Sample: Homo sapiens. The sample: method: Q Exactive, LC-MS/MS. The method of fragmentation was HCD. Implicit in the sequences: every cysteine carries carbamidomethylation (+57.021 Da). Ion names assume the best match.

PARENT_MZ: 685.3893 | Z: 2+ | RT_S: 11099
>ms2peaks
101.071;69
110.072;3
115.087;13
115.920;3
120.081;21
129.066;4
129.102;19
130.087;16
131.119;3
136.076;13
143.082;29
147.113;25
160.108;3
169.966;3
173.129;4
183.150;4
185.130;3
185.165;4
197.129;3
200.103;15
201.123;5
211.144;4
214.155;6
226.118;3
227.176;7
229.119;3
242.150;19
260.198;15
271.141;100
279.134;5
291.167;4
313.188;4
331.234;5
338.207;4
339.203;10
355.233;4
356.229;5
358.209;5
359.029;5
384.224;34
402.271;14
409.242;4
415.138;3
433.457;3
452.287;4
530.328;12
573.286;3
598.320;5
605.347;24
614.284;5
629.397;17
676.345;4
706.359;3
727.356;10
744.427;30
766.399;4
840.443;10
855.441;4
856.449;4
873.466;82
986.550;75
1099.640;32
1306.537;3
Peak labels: 147.11 y1 | 260.20 y2 | 331.23 y3 | 402.27 y4 | 530.33 y5 | 629.40 y6 | 744.43 y7 | 873.47 y8 | 986.55 y9 | 1099.64 y10 | 143.08 b2 | 271.14 b3 | 384.22 b4 | 840.44 b8 | 129.10 y1-H2O | 130.09 y1-NH3 | 856.45 y8-NH3 | 605.35 y11-H2O++ | 115.09 a2 | 356.23 a4 | 185.13 internal AL | 200.10 internal AQ | 214.16 internal QL-CO | 227.18 internal LL | 242.15 internal QL | 313.19 internal AQL | 355.23 internal QLL | 101.07 imm(Q)
Rank 1: AAQLLEDVQAALK (very high, 99%)
PTMs: none | Formula: C60H104N16O20 | Calculated monoisotopic mass: 1368.7613 Da | Intensity explained: 80% | Cleavages seen: 11 of 12 | Source protein: Cysteine--tRNA ligase, cytoplasmic (CARS1, P49589) | Order not shown by the fragments: none